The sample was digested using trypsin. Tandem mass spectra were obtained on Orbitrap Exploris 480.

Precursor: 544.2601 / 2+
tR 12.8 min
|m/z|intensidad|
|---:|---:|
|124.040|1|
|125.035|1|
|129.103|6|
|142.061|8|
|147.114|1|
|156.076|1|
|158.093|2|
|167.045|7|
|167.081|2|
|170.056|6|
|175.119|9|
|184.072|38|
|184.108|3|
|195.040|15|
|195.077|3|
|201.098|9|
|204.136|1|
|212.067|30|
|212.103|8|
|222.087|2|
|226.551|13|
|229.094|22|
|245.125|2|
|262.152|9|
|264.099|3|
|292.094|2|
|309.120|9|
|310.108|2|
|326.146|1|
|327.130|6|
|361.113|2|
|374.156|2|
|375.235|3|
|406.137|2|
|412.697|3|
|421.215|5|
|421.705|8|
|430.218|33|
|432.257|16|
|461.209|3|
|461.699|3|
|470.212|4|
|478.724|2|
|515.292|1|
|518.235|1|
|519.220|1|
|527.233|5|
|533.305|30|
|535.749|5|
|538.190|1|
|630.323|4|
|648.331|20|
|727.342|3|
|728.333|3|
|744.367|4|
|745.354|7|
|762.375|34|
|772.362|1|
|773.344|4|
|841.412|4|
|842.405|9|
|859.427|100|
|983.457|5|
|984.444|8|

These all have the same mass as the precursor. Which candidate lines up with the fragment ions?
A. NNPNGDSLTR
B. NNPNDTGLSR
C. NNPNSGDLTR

It's B: NNPNDTGLSR. The matched b and y ions number 7 for A, 11 for B and 7 for C.

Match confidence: very high, 99%
Interpreted peaks: 158.093 y1-NH3; 175.119 y1; 184.108 int(NP-CO); 201.098 a2; 212.067 b2-NH3; 212.103 int(NP); 229.094 b2; 245.125 y2-NH3; 262.152 y2; 309.120 b3-NH3; 326.146 b3; 327.130 int(PND); 375.235 y3; 421.215 y8-H2O^2; 421.705 y8-NH3^2; 430.218 y8^2; 432.257 y4; 478.724 y9-NH3^2; 515.292 y5-H2O; 533.305 y5; 535.749 p-NH3^2; 538.190 b5-NH3; 630.323 y6-H2O; 648.331 y6; 744.367 y7-H2O; 745.354 y7-NH3; 762.375 y7; 841.412 y8-H2O; 842.405 y8-NH3; 859.427 y8